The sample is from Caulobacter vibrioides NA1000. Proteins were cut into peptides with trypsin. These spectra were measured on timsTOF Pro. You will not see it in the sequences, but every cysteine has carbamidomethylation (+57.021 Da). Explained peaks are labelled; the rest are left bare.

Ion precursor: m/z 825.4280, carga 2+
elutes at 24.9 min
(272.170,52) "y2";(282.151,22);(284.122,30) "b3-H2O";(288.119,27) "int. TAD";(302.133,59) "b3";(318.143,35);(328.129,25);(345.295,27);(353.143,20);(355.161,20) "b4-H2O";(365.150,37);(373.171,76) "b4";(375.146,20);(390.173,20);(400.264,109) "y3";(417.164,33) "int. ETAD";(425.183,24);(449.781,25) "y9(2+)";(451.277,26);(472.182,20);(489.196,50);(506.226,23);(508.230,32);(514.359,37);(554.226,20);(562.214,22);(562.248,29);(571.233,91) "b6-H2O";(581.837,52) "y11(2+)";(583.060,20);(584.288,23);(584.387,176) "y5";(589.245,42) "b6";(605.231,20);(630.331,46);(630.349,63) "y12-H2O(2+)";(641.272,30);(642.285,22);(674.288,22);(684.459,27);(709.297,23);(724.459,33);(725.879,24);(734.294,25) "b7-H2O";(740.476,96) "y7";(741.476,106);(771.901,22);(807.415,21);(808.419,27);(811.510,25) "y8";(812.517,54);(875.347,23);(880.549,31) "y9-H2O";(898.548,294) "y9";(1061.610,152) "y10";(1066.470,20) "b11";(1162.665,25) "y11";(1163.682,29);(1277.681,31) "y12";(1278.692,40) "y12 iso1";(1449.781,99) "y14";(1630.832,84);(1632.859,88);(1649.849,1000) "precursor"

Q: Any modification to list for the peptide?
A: No modification to report.

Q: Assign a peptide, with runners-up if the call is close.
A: AETADTYSAGVAIKPR (near certain)